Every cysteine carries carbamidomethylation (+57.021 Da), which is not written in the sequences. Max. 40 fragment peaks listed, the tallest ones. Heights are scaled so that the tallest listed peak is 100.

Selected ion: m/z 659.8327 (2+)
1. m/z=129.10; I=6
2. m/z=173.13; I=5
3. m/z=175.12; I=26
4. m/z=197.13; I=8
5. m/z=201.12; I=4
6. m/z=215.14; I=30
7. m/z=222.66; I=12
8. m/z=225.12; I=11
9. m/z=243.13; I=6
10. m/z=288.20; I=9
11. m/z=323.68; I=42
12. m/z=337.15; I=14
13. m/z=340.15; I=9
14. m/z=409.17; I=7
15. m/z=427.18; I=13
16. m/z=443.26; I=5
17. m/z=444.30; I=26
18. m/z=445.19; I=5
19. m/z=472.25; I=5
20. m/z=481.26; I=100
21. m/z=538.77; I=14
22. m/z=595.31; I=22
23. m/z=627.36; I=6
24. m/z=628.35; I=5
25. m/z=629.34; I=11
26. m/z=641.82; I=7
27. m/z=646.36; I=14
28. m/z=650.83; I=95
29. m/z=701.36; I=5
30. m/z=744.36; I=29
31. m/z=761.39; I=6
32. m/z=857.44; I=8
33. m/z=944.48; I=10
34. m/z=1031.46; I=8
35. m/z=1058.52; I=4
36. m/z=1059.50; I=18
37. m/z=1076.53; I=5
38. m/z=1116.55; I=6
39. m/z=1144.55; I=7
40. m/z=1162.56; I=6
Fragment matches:
| m/z | ion |
|---|---|
| 175.12 | y1 |
| 288.20 | y2 |
| 444.30 | y3 |
| 646.36 | y5 |
| 323.68 | y5^2+ |
| 761.39 | y6 |
| 481.26 | y8^2+ |
| 1076.53 | y9 |
| 538.77 | y9^2+ |
| 595.31 | y10^2+ |
| 243.13 | b2 |
| 445.19 | b4 |
| 1031.46 | b9 |
| 1144.55 | b10 |
| 628.35 | y5-H2O |
| 629.34 | y5-NH3 |
| 744.36 | y6-NH3 |
| 857.44 | y7-NH3 |
| 944.48 | y8-NH3 |
| 472.25 | y8-H2O^2+ |
| 1058.52 | y9-H2O |
| 1059.50 | y9-NH3 |
| 225.12 | b2-H2O |
| 340.15 | b3-H2O |
| 427.18 | b4-H2O |
| 215.14 | a2 |
| 1116.55 | a10 |
| 650.83 | prec-H2O^2+ |
| 173.13 | internal SL-CO |
| 201.12 | internal SL |
Likeliest peptide: ELDSLN(+0.98)SDRLR
Probability correct: 99%
Modifications: deamidation on N6; Share of listed intensity explained: 88%; Bonds covered: 9 of 10; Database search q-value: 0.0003; Observed mass: 1317.651 Da; Order not fixed by the main ion series: S7-D8

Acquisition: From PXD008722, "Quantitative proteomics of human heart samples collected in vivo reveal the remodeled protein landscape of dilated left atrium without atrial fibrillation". The sample is from Homo sapiens. Recorded for this sample: material: right atrium biopsy; clinical group: mitral valve regurgitation; fraction: 2. Proteins were cut into peptides with trypsin. Instrument and fragmentation method: Q Exactive, HCD.